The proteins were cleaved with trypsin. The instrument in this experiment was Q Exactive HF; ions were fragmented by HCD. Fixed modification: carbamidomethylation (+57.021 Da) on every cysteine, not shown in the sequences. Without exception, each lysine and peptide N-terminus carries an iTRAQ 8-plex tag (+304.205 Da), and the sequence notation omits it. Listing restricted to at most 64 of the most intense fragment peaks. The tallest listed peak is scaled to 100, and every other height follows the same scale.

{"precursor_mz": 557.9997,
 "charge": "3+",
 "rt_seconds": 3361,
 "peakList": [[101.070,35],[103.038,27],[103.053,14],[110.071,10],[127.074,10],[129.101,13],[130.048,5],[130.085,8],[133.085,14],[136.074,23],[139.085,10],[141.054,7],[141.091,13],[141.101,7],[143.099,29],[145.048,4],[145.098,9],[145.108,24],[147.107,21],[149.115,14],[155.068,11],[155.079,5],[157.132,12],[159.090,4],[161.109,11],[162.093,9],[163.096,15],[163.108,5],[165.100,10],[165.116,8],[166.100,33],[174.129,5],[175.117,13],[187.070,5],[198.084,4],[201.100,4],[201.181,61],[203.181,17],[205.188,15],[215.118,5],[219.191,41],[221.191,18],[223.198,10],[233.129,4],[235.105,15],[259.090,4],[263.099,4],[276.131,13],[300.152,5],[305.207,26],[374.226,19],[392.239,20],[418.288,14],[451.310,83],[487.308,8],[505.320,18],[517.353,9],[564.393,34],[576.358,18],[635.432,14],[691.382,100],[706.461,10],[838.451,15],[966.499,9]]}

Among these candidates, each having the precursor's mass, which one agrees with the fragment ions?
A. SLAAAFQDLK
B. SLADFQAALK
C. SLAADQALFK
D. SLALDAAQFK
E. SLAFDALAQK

SLADFQAALK (B). Count of matched b and y ions: 5 for A, 8 for B, 4 for C, 4 for D and 5 for E.

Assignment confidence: 99%
Peak identities:
101.070: imm(Q)
300.152: internal-LAD
305.207: tag ion
392.239: b1
451.310: y1
487.308: b2-H2O
505.320: b2
564.393: y2
576.358: b3
635.432: y3
691.382: b4
706.461: y4
838.451: b5
966.499: b6